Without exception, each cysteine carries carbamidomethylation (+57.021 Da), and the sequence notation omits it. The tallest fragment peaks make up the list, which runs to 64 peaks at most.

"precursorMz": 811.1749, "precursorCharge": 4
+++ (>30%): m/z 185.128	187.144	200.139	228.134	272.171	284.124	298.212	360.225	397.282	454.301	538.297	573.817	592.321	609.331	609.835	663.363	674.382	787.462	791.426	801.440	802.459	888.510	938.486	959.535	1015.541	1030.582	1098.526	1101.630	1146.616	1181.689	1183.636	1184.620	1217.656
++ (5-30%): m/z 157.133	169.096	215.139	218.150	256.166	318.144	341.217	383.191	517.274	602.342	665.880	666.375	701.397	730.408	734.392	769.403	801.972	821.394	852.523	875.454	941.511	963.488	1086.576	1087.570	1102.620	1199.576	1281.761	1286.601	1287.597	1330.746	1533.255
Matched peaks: y5 = 602.34, y6 = 730.41, y7 = 801.44, y9 = 1015.54, y10 = 1086.58, y11 = 1183.64, y11²⁺ = 592.32, b2 = 215.14, b8-H2O = 769.40, a2 = 187.14, y10 iso1 = 1087.57
Likeliest peptide: LTTVSDAVQVTVDKDINTSAPADVAQNVLEK, 60%
Measured neutral mass: 3240.670 Da
Another precursor seems to contribute: AILVIAEHNNAALAAATLNTVAAAK (3+), giving b2 = 185.13, y2 = 218.15, b3 = 298.21, y4 = 360.23, b4 = 397.28, y7 = 674.38, y8 = 787.46, y9 = 888.51, y11 = 1030.58, y12 = 1101.63, b12 = 1217.66, b13 = 1330.75

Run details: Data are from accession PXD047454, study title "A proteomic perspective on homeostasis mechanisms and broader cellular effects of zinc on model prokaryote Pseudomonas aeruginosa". This one is from Pseudomonas aeruginosa PAO1. The sample: material: cells; medium: M9 minimal medium; time: 16 h (mid-log phase). Digest: trypsin. Measurements were performed with Q Exactive as the instrument.